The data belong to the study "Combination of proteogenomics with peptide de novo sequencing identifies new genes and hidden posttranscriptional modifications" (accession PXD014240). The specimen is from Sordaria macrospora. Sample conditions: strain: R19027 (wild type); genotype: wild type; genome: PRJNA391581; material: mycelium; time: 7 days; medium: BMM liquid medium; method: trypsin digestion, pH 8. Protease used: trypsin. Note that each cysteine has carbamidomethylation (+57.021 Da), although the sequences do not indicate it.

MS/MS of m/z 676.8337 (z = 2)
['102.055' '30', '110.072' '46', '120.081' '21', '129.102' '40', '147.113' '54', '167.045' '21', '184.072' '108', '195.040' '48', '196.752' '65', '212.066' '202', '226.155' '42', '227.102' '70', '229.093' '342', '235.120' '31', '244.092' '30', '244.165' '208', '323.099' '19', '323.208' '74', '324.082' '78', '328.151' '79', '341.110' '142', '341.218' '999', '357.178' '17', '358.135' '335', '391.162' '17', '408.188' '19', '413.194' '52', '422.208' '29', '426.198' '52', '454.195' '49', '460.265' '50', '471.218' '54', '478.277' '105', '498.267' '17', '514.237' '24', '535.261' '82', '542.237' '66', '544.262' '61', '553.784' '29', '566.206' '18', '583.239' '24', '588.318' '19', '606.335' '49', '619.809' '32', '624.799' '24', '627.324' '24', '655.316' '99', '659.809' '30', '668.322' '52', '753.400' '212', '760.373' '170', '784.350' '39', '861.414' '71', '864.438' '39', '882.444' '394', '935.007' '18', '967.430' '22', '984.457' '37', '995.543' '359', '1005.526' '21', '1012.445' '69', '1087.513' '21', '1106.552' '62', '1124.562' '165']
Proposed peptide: NNELEFQHPPK (0.99)
Modified residues: none | Calculated monoisotopic mass: 1351.6521 Da | Matched intensity: 71% | Backbone bonds with an ion: 10 of 10 | Source protein: AMP-activated protein kinase glycogen-binding domain-containing protein (SMACR_07073, A0A8S8ZLW7) | Location: 90-100 | Protein's organism: Sordaria macrospora | Observed mass: 1351.653 Da | Residues whose order the peaks leave open: none
Peak assignments: 102.055 (imm E) | 110.072 (imm H) | 120.081 (imm F) | 129.102 (y1-H2O) | 147.113 (y1) | 212.066 (b2-NH3) | 226.155 (y2-H2O) | 229.093 (b2) | 235.120 (int HP) | 244.092 (int NE) | 244.165 (y2) | 323.208 (y3-H2O) | 341.110 (b3-NH3) | 341.218 (y3) | 357.178 (int NEL) | 358.135 (b3) | 413.194 (int FQH) | 454.195 (b4-NH3) | 460.265 (y4-H2O) | 471.218 (b4) | 478.277 (y4) | 498.267 (y8++) | 542.237 (int EFQH) | 553.784 (y9-H2O++) | 583.239 (b5-NH3) | 606.335 (y5) | 619.809 (y10++) | 668.322 (precursor-NH3++) | 753.400 (y6) | 864.438 (y7-H2O) | 882.444 (y7) | 984.457 (a8) | 1012.445 (b8) | 1106.552 (y9-H2O) | 1124.562 (y9)